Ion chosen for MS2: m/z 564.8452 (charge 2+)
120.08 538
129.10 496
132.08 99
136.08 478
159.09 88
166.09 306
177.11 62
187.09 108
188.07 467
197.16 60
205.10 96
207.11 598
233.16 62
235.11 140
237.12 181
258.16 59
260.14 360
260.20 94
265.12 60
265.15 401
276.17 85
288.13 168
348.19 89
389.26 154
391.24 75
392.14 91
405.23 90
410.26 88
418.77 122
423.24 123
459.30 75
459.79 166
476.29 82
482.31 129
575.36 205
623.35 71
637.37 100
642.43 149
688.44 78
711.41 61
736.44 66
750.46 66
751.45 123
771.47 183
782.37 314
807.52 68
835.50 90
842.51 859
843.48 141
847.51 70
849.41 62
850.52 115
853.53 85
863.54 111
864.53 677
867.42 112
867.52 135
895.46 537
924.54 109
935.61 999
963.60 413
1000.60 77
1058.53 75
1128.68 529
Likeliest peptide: KFIKSFLVF
Assignment confidence: 0.99
Elemental formula: C59H89N11O11
Peak labels: [(935.61, "a8"), (864.53, "b7"), (120.08, "Imm-F"), (1128.68, "precursor"), (963.60, "b8"), (265.15, "y2"), (166.09, "y1"), (389.26, "b3"), (482.31, "b8 2+"), (751.45, "b6"), (835.50, "y7-H2O"), (348.19, "int. SFL"), (276.17, "b2"), (853.53, "y7"), (476.29, "int. FIKS"), (847.51, "b7-NH3"), (258.16, "b2-H2O")]

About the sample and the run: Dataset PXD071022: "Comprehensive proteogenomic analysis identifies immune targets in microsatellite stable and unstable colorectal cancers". Sample origin: Homo sapiens. The sample: material: primary tumor tissue (sigmoid colon); clinical group: colon adenocarcinoma; extract: HLA class I peptides (W6/32 immunoprecipitation). Data were acquired on peptides that had not been treated with a protease. The data come from Orbitrap Ascend.